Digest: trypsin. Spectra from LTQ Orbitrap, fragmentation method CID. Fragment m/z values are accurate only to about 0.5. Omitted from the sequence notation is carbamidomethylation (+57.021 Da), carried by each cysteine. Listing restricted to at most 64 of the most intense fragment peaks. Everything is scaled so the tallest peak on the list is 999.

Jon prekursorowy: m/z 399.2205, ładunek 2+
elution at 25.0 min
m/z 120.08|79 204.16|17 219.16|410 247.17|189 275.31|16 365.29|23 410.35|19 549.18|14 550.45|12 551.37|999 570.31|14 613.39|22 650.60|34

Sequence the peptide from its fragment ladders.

With a charge of 2+, the precursor at m/z 399.2205 amounts to 796.426 Da as a neutral molecule.

y ladder, read from the C-terminal end, beginning with water plus a proton (19.018):
y2 204.16: +185.14 = perhaps A + N, or G + K/Q (order unknown)
y3 275.31: +71.15 = A
y5 551.37: +276.06 = perhaps E + F, or E + M(+15.99), or L/I + Y (order unknown)
y6 650.60: +99.23 = V
How far from the last y ion to MH+? 146.83 = F

b-ion ladder, read starting at the N-terminus, from a single proton (1.007):
b2 247.17: +246.16 = perhaps D + M, or F + V, or M(+15.99) + V (order unknown)
b3 410.35: +163.18 = Y

Joining the ladders at b 410.35 and y 275.31: 112.78 = L/I

Together the steps give FVYLA[185.14 Da], with each open stretch written as its mass. Mass does not tell L from I, so L stands for either.

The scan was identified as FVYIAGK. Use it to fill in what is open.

- GK: calculated 185.116, observed 185.14
Total: 796.448 Da calculated, 796.426 Da from the precursor.

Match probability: 0.99
Ion assignments: 204.16 is y2, 219.16 is a2, 247.17 is b2, 275.31 is y3, 410.35 is b3, 551.37 is y5, 650.60 is y6